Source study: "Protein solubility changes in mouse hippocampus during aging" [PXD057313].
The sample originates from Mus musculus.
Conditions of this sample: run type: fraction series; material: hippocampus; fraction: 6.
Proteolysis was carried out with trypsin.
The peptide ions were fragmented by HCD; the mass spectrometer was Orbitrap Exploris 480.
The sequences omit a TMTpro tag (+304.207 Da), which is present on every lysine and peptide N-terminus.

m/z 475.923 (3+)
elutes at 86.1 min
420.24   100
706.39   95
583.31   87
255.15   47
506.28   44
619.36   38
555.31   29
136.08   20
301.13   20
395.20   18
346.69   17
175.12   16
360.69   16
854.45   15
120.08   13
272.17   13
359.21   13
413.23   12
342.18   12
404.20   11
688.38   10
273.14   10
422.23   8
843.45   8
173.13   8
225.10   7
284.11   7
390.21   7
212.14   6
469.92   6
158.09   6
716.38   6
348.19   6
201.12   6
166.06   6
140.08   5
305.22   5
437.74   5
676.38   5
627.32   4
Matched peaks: imm F 120.08; imm Y 136.08; y1-NH3 158.09; SL-CO internal 173.13; y1 175.12; SL internal 201.12; HS internal 225.10; y2-NH3 255.15; y2 272.17; YH-CO internal 273.14; YH internal 301.13; whole tag 305.22; y3-NH3 342.18; SLF internal 348.19; y3 359.21; b3(2+) 360.69; b4-H2O(2+) 395.20; b4(2+) 404.20; y7-H2O(2+) 413.23; b1 420.24; y7(2+) 422.23; p-H2O(3+) 469.92; y4 506.28; a2 555.31; b2 583.31; y5 619.36; y6-H2O 688.38; y6 706.39; y7 843.45
Top candidate: DYHSLFSPR - secure
Modifications: only the fixed ones; Chemical formula: C59[13C]7H97N15[15N]2O18; Explained intensity: 89%; Species: Mus musculus